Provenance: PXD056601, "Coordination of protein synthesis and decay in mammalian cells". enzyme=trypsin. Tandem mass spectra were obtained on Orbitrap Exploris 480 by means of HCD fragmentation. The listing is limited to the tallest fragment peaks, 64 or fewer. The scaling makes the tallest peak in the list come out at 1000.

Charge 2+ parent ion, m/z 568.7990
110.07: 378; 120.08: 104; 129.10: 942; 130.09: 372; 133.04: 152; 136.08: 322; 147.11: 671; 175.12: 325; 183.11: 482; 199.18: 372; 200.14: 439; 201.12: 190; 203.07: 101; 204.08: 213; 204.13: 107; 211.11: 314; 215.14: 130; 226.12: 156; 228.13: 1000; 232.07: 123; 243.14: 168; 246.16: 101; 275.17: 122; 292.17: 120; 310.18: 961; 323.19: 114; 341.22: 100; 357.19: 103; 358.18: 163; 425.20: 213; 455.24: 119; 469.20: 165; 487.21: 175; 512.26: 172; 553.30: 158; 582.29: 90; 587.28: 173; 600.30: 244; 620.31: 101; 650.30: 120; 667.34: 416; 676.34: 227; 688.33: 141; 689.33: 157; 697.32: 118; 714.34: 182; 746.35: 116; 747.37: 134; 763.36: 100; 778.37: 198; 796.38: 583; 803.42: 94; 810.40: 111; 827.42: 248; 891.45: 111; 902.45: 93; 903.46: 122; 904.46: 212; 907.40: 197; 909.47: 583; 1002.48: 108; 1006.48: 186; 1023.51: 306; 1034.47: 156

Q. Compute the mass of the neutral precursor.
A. The neutral mass is 1135.583 Da, from (m/z − 1.00728) × 2.

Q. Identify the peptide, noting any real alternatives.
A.
#1 LNLENKDYK 99%

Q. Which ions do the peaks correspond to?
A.
129.10 → y1-H2O
130.09 → y1-NH3
136.08 → immonium Y
147.11 → y1
200.14 → a2
211.11 → b2-NH3
228.13 → b2
292.17 → y2-H2O
310.18 → y2
341.22 → b3
425.20 → y3
455.24 → y7²⁺
487.21 → ENKD internal
512.26 → y8²⁺
553.30 → y4
667.34 → y5
778.37 → y6-H2O
796.38 → y6
810.40 → b7-NH3
827.42 → b7
891.45 → y7-H2O
909.47 → y7
1006.48 → y8-NH3
1023.51 → y8

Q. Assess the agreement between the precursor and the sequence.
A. By calculation the m/z is 568.8009, which means an error of -3.4 ppm.